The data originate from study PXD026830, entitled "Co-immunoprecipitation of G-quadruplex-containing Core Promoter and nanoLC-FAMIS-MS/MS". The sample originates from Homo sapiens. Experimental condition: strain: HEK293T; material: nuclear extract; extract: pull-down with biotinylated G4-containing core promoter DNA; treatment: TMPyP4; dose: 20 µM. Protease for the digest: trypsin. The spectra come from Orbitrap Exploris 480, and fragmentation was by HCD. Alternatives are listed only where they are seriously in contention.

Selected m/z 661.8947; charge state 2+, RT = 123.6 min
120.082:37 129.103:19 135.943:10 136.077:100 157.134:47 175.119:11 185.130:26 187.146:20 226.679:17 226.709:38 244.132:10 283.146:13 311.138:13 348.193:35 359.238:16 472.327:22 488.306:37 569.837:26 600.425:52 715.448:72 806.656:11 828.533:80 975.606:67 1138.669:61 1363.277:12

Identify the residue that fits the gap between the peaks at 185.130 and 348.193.
The step is 163.063; tyrosine (Y) has residue mass 163.063 and matches it.

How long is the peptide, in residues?
11 residues in total.

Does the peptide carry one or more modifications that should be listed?
No modifications to list.

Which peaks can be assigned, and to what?
175.119 is y1 +R, 359.238 is y3 +AL, 472.327 is y4 +L, 600.425 is y5 +K, 715.448 is y6 +D, 828.533 is y7 +I, 975.606 is y8 +F, 488.306 is y8 2+, 1138.669 is y9 +Y, 569.837 is y9 2+, 185.130 is b2 +AL, 348.193 is b3 +Y, 157.134 is a2, 244.132 is int DK, 283.146 is int YF-CO, 311.138 is int YF, 120.082 is imm. F, 136.077 is imm. Y

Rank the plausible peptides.
ALYFIDKLALR, probability 99%

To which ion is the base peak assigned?
The annotation at m/z 136.077 is imm. Y, which stands for the immonium ion of tyrosine.

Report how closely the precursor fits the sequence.
-0.7 ppm, based on a calculated m/z of 661.8952.

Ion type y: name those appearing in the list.
y1, y3, y4, y5, y6, y7, y8 and y9.

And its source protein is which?
DNA topoisomerase I, mitochondrial (TOP1MT, Q969P6), residues 314 to 324; it is shared, with other genes numbering 1.